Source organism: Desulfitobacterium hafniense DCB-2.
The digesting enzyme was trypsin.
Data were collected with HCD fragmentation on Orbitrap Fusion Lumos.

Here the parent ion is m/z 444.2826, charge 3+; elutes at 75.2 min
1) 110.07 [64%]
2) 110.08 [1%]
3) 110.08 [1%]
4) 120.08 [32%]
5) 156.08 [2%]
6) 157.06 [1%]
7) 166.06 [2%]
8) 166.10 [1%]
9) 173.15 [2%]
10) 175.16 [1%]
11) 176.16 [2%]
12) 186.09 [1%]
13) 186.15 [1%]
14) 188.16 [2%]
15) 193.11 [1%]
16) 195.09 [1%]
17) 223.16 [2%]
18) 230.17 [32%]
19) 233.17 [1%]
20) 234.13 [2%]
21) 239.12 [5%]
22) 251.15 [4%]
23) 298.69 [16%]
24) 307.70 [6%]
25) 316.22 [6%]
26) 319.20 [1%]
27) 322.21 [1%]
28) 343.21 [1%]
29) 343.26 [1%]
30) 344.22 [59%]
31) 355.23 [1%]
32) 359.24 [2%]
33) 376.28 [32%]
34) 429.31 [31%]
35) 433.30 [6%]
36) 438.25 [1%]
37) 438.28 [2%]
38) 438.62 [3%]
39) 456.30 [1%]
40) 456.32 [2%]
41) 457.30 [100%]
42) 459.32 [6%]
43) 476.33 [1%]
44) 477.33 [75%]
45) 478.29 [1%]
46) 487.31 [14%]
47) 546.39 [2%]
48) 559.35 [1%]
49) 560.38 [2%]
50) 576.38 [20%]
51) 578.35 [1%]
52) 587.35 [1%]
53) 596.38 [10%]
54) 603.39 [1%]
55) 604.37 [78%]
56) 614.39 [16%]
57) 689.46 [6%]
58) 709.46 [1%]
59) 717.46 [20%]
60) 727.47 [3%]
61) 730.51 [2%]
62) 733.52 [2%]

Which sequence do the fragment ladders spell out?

Neutral precursor mass: 1329.826 Da, from m/z 444.2826 at charge 3+.

y ions, from the C-terminus, starting at water plus a proton (19.018):
y1 376.28: +357.26 = K(+229.16)
y2 477.33: +101.05 = T
y3 614.39: +137.06 = H
y4 727.47: +113.08 = L/I
Remaining mass between the last y ion and MH+: 603.36 = unidentified residues

b series from the N-terminal end, starting value H+ (1.007):
b1 344.22: +343.21 = N with the terminal +229.16
b2 457.30: +113.08 = L/I
b3 604.37: +147.07 = F
b4 717.46: +113.09 = L/I
Whole peptide (MH+, less water) minus the last b ion: 595.36 = unidentified residues

Peptide matched to the spectrum: (tmt)-NLFLHTK(tmt), computed mass 1329.817 Da. Telling L from I takes more than these masses.

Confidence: high, 99%
Annotated peaks: [(110.07, "immonium H"), (120.08, "immonium F"), (223.16, "int(LH-CO)"), (230.17, "tag ion"), (239.12, "int(HT)"), (251.15, "int(LH)"), (298.69, "y3-H2O(2+)"), (307.70, "y3(2+)"), (316.22, "a1"), (344.22, "b1"), (355.23, "y4-H2O(2+)"), (376.28, "y1"), (429.31, "a2"), (438.28, "prec-H2O(3+)"), (438.62, "prec-H2O(3+) isotope"), (457.30, "b2"), (459.32, "y2-H2O"), (477.33, "y2"), (478.29, "b6(2+)"), (576.38, "a3"), (587.35, "b3-NH3"), (596.38, "y3-H2O"), (604.37, "b3"), (614.39, "y3"), (689.46, "a4"), (709.46, "y4-H2O"), (717.46, "b4"), (727.47, "y4")]